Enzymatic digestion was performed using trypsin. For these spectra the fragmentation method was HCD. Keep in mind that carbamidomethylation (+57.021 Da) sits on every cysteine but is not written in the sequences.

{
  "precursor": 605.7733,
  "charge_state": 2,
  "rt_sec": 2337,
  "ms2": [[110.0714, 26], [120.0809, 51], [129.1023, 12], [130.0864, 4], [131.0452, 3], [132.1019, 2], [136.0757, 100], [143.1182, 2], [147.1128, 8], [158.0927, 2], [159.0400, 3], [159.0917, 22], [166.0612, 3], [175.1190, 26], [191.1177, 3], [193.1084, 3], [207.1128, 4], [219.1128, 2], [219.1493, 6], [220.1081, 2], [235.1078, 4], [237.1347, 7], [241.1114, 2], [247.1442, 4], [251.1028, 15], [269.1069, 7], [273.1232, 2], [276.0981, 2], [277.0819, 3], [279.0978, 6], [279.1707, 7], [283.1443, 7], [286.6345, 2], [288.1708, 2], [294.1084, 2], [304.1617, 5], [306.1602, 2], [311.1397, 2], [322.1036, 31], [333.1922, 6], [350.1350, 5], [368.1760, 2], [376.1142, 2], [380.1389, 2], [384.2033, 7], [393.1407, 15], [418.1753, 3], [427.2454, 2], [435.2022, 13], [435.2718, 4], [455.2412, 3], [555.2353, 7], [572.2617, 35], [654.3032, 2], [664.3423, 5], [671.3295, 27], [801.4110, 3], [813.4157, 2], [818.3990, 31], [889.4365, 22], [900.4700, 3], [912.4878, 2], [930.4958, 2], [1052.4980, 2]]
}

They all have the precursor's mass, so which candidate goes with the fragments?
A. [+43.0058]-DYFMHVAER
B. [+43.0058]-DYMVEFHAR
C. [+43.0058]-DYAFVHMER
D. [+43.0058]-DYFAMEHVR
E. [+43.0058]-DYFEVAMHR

Choice C ([+43.0058]-DYAFVHMER). In terms of matched b and y ions, the counts are 6 for A, 5 for B, 12 for C, 6 for D and 5 for E.

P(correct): 99%
Peaks accounted for: y1 = 175.12, y2 = 304.16, y3 = 435.20, y4 = 572.26, y4++ = 286.63, y5 = 671.33, y6 = 818.40, y7 = 889.44, y8 = 1052.50, b1 = 159.04, b2 = 322.10, b3 = 393.14, y1-NH3 = 158.09, y3-NH3 = 418.18, y4-NH3 = 555.24, y5-NH3 = 654.30, a1 = 131.05, a2 = 294.11, int. AF-CO = 191.12, int. YA-CO = 207.11, int. AF = 219.11, int. FV-CO = 219.15, int. YA = 235.11, int. VH = 237.13, int. HM-CO = 241.11, int. FV = 247.14, int. HM = 269.11, int. VHM = 368.18, int. FVH = 384.20, int. AFVH = 455.24, Imm-H = 110.07, Imm-F = 120.08, Imm-Y = 136.08